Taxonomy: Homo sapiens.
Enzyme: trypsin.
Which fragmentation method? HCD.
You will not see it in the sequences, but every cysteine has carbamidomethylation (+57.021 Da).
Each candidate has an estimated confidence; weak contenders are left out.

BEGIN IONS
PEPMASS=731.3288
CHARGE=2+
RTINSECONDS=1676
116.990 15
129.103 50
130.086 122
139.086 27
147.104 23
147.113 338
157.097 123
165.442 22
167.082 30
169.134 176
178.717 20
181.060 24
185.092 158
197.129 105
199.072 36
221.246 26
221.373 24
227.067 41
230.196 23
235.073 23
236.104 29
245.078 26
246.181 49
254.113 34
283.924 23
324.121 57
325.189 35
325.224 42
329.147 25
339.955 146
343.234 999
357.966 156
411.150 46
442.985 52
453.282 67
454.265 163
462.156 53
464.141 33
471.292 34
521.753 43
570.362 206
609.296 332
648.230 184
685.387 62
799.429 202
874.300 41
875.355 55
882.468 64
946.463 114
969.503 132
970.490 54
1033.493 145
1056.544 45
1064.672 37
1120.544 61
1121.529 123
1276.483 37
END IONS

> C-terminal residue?
Lysine (K).

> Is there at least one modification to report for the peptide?
Yes, modified as follows: oxidation on M6.

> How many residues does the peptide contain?
The peptide has 13 residues.

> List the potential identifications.
EDPSSM[Oxidation]NDVQPVK
Confidence in the match: 0.99

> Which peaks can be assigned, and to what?
y1 147.113, y2 246.181, y3 343.234, y4 471.292, y5 570.362, y6 685.387, y7 799.429, y8 946.463, y9 1033.493, y11^2 609.296, b2 245.078, y1-18 129.103, y1-17 130.086, y3-18 325.224, y4-18 453.282, y4-17 454.265, y8-64 882.468, y9-64 969.503, b2-18 227.067, b3-18 324.121, b4-18 411.150, PS-28 internal 157.097, PS-18 internal 167.082, PV-28 internal 169.134, PS internal 185.092, PV internal 197.129, SM[Oxidation] internal 235.073, VQP internal 325.189, NDV internal 329.147, SM[Oxidation]ND internal 464.141, PSSM[Oxidation]ND internal 648.230

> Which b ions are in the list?
b2.